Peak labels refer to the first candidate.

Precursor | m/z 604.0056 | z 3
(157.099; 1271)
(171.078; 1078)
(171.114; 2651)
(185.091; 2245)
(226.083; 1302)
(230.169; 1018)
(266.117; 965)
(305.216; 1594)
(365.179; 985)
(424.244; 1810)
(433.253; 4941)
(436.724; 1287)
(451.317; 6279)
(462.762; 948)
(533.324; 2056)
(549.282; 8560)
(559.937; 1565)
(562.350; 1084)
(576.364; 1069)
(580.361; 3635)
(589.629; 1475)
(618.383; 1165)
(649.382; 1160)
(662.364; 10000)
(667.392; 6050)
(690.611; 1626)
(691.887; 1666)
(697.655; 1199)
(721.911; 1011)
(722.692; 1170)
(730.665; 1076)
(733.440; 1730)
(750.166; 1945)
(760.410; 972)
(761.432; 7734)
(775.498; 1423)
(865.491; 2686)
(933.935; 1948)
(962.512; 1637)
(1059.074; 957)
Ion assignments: 185.091 is int. PS, 305.216 is whole tag, 424.244 is y5-18(2+), 433.253 is y5(2+), 451.317 is y1, 549.282 is b2, 562.350 is y2-18, 580.361 is y2, 649.382 is y3-18, 662.364 is b3, 667.392 is y3, 733.440 is a4, 761.432 is b4, 865.491 is y5
Candidates, best first:
1. (+304.21)-EDLVPSPTSEK(+304.21) - very strong
PTMs: a TMTpro tag on the N-terminus and a TMTpro tag on K11
Elemental formula: C67[13C]14H134N14[15N]4O27
Error: -3.7 ppm
Matched intensity: 63%
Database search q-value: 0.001
From protein: Dystrobrevin alpha (DTNA, Q9Y4J8)
Species: Homo sapiens
Neutral mass: 1808.995 Da

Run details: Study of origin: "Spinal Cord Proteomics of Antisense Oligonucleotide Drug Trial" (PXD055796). Biological source: Homo sapiens. Recorded for this sample: run type: fraction series; material: spinal cord tissue; extract: high-pH reversed-phase peptide fraction; fraction: 62. Proteins were cut into peptides with trypsin. MS2 spectra: HCD, acquired on Orbitrap Astral.